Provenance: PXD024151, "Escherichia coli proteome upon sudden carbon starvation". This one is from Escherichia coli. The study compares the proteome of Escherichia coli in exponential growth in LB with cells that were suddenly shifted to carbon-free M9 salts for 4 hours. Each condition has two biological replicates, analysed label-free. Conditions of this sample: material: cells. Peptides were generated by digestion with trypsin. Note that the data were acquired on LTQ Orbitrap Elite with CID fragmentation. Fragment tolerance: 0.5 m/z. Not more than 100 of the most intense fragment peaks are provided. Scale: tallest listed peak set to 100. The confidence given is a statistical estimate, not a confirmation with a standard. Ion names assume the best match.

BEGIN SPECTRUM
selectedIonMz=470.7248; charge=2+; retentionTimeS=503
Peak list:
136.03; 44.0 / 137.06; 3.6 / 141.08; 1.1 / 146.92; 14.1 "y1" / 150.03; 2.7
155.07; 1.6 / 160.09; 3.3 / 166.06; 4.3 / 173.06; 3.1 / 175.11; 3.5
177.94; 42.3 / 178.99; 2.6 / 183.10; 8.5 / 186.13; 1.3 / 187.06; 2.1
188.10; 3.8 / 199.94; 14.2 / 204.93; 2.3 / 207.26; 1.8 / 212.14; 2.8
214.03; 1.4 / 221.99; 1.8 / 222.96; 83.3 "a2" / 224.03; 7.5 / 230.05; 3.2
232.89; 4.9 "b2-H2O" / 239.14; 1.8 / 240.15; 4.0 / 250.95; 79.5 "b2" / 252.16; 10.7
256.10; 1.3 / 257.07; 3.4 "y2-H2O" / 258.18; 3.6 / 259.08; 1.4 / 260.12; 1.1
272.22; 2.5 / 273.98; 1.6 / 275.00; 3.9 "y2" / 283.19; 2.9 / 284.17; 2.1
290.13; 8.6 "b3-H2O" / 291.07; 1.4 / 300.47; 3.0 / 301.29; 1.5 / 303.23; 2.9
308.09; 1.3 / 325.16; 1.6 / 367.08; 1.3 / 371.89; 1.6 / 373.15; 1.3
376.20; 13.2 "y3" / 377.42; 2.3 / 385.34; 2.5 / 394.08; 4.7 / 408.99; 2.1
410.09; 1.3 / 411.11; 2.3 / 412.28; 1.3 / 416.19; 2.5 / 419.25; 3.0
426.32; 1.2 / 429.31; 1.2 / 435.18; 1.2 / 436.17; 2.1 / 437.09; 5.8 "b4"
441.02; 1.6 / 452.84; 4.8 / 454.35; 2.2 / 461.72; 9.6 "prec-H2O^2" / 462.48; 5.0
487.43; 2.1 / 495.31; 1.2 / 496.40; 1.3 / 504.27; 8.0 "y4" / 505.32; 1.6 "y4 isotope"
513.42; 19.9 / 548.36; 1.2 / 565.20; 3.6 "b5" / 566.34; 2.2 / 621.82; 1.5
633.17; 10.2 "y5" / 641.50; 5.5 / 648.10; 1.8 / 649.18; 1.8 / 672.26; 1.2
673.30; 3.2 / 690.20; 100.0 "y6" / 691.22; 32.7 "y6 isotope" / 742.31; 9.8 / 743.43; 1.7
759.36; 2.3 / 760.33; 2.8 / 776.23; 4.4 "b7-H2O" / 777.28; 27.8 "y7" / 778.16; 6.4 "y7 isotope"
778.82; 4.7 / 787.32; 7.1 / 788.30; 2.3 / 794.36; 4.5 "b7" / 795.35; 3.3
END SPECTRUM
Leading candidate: YSGEQTQK
P(correct): 99%
PTMs: none | Chemical formula: C39H61N11O16 | Monoisotopic mass: 939.4298 Da | Intensity explained: 56% | Backbone bonds with an ion: 7 of 7 | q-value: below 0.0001 | Taxon: Escherichia coli | Order not shown by the fragments: none